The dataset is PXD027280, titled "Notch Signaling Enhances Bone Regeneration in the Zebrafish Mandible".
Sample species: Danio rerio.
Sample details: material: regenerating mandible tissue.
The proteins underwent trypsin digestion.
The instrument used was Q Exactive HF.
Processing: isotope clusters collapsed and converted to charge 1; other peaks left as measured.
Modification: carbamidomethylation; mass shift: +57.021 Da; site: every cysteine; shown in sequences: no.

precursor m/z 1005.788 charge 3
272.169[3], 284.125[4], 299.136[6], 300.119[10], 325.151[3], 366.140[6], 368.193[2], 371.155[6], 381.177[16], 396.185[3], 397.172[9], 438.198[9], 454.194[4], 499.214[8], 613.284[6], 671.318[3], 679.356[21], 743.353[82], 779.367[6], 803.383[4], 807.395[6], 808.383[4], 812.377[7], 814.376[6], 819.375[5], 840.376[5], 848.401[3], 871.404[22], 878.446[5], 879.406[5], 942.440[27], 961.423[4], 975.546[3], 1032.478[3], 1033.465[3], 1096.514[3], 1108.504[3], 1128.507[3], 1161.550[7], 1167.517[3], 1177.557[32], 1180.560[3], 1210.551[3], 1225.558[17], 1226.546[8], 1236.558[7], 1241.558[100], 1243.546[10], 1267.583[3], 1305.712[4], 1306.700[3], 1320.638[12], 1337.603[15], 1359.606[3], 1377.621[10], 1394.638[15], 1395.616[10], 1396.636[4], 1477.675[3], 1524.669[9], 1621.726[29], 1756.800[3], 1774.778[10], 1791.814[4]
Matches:
  GAP[Oxidation]GPP[Oxidation]GPSGPQGFTGPP[Oxidation]GEPGEAGAP[Oxidation]GPM[Oxidation]GPR (less likely, 35%)
  something else (more likely than not, 65%)
Ions assigned:
272.17: y2+ +PR
743.35: y7+
814.38: y8+ +A
871.40: y9+ +G
942.44: y10+ +A
1128.51: y12+ +GE
1225.56: y13+ +P
613.28: y13++
1524.67: y16+ +P[Oxidation]GE
1621.73: y17+ +P
299.14: b4+
396.19: b5+ +P
1032.48: b12+
1236.56: b14+ +GF
1337.60: b15+ +T
1394.64: b16+ +G
878.45: y10-CH4SO+
1377.62: b16-NH3+
368.19: a5+
284.13: internal GEP
300.12: internal P[Oxidation]GE
325.15: internal GPP[Oxidation]G
381.18: internal P[Oxidation]GPP[Oxidation]
397.17: internal PP[Oxidation]GE
438.20: internal P[Oxidation]GPP[Oxidation]G
454.19: internal P[Oxidation]GEPG